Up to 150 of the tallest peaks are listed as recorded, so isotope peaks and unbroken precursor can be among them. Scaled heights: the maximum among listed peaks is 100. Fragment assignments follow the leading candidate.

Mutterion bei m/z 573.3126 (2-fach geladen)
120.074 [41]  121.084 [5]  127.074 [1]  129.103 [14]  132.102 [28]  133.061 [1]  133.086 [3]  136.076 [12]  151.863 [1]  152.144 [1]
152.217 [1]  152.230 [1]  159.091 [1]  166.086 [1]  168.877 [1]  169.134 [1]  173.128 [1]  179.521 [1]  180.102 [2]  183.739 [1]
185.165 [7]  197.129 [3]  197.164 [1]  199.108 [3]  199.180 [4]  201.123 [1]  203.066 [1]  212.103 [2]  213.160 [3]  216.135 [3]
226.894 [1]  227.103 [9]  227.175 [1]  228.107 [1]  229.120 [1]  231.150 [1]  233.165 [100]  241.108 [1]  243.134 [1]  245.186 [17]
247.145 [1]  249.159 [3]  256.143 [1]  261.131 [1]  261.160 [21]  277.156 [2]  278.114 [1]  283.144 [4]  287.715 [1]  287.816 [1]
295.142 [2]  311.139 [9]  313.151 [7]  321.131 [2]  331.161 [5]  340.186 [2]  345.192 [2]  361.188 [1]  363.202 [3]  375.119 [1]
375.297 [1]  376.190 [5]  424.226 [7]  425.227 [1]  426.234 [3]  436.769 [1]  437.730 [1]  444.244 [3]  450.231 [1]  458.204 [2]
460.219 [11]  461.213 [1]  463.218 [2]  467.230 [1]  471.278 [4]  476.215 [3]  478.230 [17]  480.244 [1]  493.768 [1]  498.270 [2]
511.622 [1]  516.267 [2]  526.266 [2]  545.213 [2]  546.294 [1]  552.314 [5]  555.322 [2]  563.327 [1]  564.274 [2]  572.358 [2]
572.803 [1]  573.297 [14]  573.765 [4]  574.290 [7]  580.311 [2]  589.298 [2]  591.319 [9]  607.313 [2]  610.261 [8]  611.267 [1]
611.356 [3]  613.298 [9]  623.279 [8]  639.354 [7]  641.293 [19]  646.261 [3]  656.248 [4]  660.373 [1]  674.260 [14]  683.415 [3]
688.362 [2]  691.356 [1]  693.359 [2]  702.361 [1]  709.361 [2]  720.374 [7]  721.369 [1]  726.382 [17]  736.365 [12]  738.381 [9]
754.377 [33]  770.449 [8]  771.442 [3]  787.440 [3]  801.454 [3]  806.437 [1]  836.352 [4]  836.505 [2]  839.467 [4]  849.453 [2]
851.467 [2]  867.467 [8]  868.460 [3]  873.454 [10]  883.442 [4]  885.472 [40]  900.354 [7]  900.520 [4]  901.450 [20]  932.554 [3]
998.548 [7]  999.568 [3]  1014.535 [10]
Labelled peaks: 132.102: y1 +L; 245.186: y2 +L; 555.322: y4 +FY; 683.415: y5 +K; 770.449: y6 +S; 885.472: y7 +D; 998.548: y8 +L; 261.160: b2 +FL; 376.190: b3 +D; 463.218: b4 +S; 591.319: b5 +K; 738.381: b6 +F; 901.450: b7 +Y; 1014.535: b8 +L; 227.175: y2-H2O; 867.467: y7-H2O; 720.374: b6-H2O; 361.188: b6-NH3++; 883.442: b7-H2O; 233.165: a2; 873.454: a7; 201.123: internal LD-CO; 203.066: internal DS; 216.135: internal SK; 229.120: internal LD; 249.159: internal YL-CO; 277.156: internal YL; 283.144: internal FY-CO; 311.139: internal FY; 313.151: internal DSK-H2O; 331.161: internal DSK; 345.192: internal SKF-H2O; 363.202: internal SKF; 424.226: internal FYL; 444.244: internal LDSK; 478.230: internal DSKF; 526.266: internal SKFY; 136.076: imm Y; 425.227: internal FYL iso1
Peptide matches:
#1 FLDSKFYLL	secure
Modified residues: none | Elemental formula: C58H84N10O14 | Theoretical neutral mass: 1144.6168 Da | Precursor error: -5.4 ppm | Matched intensity: 49% | Backbone bonds with an ion: 8 of 8 | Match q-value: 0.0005 | From protein: Microtubule-associated protein 1B (MAP1B, P46821) | Taxon: Homo sapiens | Neutral mass: 1144.611 Da | Order not shown by the fragments: none

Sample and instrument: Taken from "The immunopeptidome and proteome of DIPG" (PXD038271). The analysed material came from Homo sapiens. Recorded for this sample: strain: SU-DIPG35; material: cultured cells; health: diffuse intrinsic pontine glioma; medium: tumor stem medium; extract: HLA-A2 peptide pull-down (BB7.2); method: Q Exactive Plus, nanoLC-MS/MS DDA. Proteolytic digestion was not part of the sample preparation.